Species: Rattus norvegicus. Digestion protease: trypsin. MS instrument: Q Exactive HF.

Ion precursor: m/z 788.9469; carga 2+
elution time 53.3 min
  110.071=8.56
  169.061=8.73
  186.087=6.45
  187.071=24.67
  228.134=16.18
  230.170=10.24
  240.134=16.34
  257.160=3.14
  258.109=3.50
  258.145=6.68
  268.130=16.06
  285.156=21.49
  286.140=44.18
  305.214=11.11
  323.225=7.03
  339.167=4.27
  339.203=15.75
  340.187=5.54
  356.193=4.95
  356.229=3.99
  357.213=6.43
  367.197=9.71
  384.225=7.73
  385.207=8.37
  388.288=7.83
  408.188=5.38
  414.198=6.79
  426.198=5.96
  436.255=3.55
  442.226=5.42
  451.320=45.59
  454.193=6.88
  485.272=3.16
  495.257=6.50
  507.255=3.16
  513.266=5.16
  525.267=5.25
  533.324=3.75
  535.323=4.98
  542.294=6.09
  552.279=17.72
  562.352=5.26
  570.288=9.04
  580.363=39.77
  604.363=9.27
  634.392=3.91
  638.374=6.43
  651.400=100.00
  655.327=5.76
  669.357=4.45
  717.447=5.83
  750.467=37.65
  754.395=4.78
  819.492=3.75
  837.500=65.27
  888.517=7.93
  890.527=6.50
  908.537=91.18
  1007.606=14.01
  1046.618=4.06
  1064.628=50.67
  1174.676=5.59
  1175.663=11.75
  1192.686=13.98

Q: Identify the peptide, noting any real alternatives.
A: EGVVQGVASVAEK(tmtpro)
Probability: 99%

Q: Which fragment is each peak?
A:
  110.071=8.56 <?>
  169.061=8.73 <b_2-H2O>
  186.087=6.45 <int QG>
  187.071=24.67 <b_2>
  228.134=16.18 <int VQ>
  230.170=10.24 <?>
  240.134=16.34 <?>
  257.160=3.14 <?>
  258.109=3.50 <?>
  258.145=6.68 <a_3>
  268.130=16.06 <b_3-H2O>
  285.156=21.49 <int VQG>
  286.140=44.18 <b_3>
  305.214=11.11 <cleaved tag>
  323.225=7.03 <?>
  339.167=4.27 <?>
  339.203=15.75 <?>
  340.187=5.54 <?>
  356.193=4.95 <int QGVA>
  356.229=3.99 <?>
  357.213=6.43 <a_4>
  367.197=9.71 <b_4-H2O>
  384.225=7.73 <int GVVQ>
  385.207=8.37 <b_4>
  388.288=7.83 <?>
  408.188=5.38 <?>
  414.198=6.79 <?>
  426.198=5.96 <?>
  436.255=3.55 <?>
  442.226=5.42 <?>
  451.320=45.59 <y_1>
  454.193=6.88 <?>
  485.272=3.16 <a_5>
  495.257=6.50 <b_5-H2O>
  507.255=3.16 <?>
  513.266=5.16 <b_5>
  525.267=5.25 <?>
  533.324=3.75 <?>
  535.323=4.98 <?>
  542.294=6.09 <a_6>
  552.279=17.72 <b_6-H2O>
  562.352=5.26 <y_2-H2O>
  570.288=9.04 <b_6>
  580.363=39.77 <y_2>
  604.363=9.27 <?>
  634.392=3.91 <?>
  638.374=6.43 <?>
  651.400=100.00 <y_3>
  655.327=5.76 <?>
  669.357=4.45 <b_7>
  717.447=5.83 <?>
  750.467=37.65 <y_4>
  754.395=4.78 <?>
  819.492=3.75 <y_5-H2O>
  837.500=65.27 <y_5>
  888.517=7.93 <?>
  890.527=6.50 <y_6-H2O>
  908.537=91.18 <y_6>
  1007.606=14.01 <y_7>
  1046.618=4.06 <y_8-H2O>
  1064.628=50.67 <y_8>
  1174.676=5.59 <y_9-H2O>
  1175.663=11.75 <y_9-NH3>
  1192.686=13.98 <y_9>

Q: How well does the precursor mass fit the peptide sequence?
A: The m/z should be 788.9469 in theory, so the error is 0.0 ppm.